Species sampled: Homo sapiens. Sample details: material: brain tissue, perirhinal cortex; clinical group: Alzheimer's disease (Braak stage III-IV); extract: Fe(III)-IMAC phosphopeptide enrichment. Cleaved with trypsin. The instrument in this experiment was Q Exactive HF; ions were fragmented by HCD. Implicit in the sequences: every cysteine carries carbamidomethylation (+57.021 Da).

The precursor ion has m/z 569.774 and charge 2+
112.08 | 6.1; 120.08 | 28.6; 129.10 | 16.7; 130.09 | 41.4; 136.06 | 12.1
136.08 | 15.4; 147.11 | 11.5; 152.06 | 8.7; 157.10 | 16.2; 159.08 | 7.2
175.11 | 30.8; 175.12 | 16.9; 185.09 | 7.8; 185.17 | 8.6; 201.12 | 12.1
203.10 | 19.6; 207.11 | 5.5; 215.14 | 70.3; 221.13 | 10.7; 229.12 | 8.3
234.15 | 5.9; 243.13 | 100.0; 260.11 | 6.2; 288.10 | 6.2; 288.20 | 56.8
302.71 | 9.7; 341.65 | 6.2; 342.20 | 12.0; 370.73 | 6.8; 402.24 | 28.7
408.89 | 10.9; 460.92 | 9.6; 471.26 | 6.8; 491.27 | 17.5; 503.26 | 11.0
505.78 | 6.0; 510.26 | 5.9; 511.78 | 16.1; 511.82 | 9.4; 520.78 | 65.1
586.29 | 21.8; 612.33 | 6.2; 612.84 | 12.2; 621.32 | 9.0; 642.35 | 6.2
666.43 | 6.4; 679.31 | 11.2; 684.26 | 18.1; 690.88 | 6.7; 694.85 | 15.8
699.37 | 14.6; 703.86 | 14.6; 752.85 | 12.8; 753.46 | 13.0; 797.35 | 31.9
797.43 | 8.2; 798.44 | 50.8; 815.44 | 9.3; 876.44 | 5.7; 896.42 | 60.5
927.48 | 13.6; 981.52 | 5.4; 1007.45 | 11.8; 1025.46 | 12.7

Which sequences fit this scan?
#1 IEVLDS(ph)PASK (99%)

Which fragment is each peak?
129.10 (y1-H2O+), 130.09 (y1-NH3+), 147.11 (y1+), 159.08 (AS internal), 201.12 (EV-CO internal), 215.14 (a2+), 229.12 (EV internal), 234.15 (y2+), 243.13 (b2+), 342.20 (b3+), 402.24 (y4+), 471.26 (y5-H3PO4+), 520.78 (precursor-H3PO4++), 586.29 (y6-H3PO4+), 684.26 (y6+), 699.37 (y7-H3PO4+), 797.35 (y7+), 798.44 (y8-H3PO4+), 896.42 (y8+), 927.48 (y9-H3PO4+), 1007.45 (y9-H2O+), 1025.46 (y9+)

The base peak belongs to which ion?
The identity of the m/z 243.13 peak is b2+: the first 2 residues (IE), charge 1+.

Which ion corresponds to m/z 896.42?
The identity of the m/z 896.42 peak is y8+: the last 8 residues (VLDSPASK), charge 1+.

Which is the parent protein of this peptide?
NOP protein chaperone 1 (NOPCHAP1, Q8N5I9), residues 173 to 182.

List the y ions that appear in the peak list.
y1, y2, y4, y6, y7, y8 and y9.